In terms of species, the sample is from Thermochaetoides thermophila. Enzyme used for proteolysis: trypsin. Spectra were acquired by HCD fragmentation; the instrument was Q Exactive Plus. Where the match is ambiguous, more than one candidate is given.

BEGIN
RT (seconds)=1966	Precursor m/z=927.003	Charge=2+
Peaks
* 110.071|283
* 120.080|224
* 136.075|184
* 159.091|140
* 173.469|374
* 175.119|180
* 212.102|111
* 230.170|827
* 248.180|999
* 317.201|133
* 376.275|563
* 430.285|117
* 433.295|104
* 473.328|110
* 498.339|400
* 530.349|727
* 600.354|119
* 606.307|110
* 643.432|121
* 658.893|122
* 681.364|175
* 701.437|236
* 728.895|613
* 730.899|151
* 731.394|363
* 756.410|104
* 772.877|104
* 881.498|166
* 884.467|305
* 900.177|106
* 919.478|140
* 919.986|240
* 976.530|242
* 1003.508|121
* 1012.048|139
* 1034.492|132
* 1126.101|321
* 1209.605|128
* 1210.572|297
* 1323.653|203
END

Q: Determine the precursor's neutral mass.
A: Neutral mass: 1851.991 Da; formula: (m/z − 1.00728) × 2.

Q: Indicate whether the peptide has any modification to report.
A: Yes: a TMT 6/10/11-plex tag on the N-terminus, carbamidomethylation on C7 and a TMT 6/10/11-plex tag on K12.

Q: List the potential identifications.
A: (+229.16)-SIWDTFC(+57.02)AIPGK(+229.16), probability 99%

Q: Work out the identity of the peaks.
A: 376.275 [y1], 433.295 [y2], 530.349 [y3], 643.432 [y4], 317.201 [b1], 430.285 [b2], 731.394 [b4], 1210.572 [b8], 1323.653 [b9], 120.080 [immonium F], 159.091 [immonium W], 230.170 [whole tag]

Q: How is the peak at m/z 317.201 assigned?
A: m/z 317.201: b1, the first residue (S), charge 1+.

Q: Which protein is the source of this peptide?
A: beta-glucosidase (CTHT_0070390, G0SHK8, Chaetomium thermophilum), residues 30 to 41.

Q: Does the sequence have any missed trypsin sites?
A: No site was missed.